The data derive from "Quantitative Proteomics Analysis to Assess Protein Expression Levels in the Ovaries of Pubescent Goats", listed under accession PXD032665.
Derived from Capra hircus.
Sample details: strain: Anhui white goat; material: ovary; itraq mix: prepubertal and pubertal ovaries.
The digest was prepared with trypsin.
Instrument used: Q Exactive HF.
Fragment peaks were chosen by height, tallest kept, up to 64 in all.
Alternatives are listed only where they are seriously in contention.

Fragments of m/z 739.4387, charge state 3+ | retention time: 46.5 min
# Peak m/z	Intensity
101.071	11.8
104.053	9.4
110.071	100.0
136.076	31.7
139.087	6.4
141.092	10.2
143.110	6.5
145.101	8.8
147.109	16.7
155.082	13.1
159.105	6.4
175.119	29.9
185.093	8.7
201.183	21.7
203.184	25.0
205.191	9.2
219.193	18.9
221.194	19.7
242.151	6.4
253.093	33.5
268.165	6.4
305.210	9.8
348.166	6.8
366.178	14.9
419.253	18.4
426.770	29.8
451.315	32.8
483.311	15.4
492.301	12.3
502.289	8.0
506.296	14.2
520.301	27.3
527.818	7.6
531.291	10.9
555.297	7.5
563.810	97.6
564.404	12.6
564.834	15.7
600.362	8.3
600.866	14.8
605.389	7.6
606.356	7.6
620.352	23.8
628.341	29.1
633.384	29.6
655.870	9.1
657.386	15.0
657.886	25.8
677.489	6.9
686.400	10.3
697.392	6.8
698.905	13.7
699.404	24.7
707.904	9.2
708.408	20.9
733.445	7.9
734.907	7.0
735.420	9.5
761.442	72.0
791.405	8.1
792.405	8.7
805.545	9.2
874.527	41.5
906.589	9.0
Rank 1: [iTRAQ8plex]-NTLQLHDLATGALLK[iTRAQ8plex] (prob. 0.99)
Molecular formula: C85[13C]14H170N26[15N]2O28 | Monoisotopic mass: 2215.3150 Da | Precursor error: -9.3 ppm | Explained intensity: 54% | Bond coverage: 14 of 14 | Measured neutral mass: 2215.294 Da | Order not shown by the fragments: none
Explained peaks:
451.315	y1
564.404	y2
677.489	y3
805.545	y5
906.589	y6
419.253	b1
520.301	b2
633.384	b3
761.442	b4
874.527	b5
506.296	b6++
563.810	b7++
620.352	b8++
655.870	b9++
734.907	b11++
502.289	b2-H2O
555.297	b7-NH3++
697.392	b10-H2O++
492.301	a2
605.389	a3
733.445	precursor-H2O+++
242.151	internal-LQ
253.093	internal-HD
366.178	internal-LHD
101.071	immonium Q
110.071	immonium H
305.210	intact tag